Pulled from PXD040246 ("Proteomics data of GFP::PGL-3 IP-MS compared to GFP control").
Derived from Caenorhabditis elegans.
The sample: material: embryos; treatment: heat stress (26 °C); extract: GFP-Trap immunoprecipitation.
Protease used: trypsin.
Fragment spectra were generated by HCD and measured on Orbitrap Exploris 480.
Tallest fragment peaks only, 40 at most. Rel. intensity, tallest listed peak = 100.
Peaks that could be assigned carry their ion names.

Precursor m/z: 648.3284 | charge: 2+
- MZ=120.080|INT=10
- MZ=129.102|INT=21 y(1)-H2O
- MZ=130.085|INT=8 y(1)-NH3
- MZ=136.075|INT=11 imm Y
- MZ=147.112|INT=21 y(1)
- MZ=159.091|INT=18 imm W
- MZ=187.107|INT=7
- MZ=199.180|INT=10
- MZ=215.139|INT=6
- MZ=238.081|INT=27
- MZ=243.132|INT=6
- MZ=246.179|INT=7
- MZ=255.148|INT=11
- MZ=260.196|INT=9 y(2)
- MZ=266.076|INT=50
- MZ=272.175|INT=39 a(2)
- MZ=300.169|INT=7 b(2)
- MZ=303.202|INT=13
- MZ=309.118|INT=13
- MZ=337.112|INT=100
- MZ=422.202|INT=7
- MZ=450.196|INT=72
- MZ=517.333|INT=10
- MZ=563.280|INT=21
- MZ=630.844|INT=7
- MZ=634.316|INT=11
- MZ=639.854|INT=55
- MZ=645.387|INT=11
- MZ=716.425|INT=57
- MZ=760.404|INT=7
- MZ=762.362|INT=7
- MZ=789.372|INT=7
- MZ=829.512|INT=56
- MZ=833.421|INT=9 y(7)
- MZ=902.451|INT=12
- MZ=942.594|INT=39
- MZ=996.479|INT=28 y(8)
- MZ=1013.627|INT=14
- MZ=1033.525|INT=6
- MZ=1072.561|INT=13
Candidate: WIYTDEIDLK
Confidence: 0.90
Modifications: none; Chemical formula: C61H90N12O19; Monoisotopic mass: 1294.6445 Da; Organism: Caenorhabditis elegans; Neutral mass: 1294.642 Da; Stretches of unproven order: W1-I2, T4-D8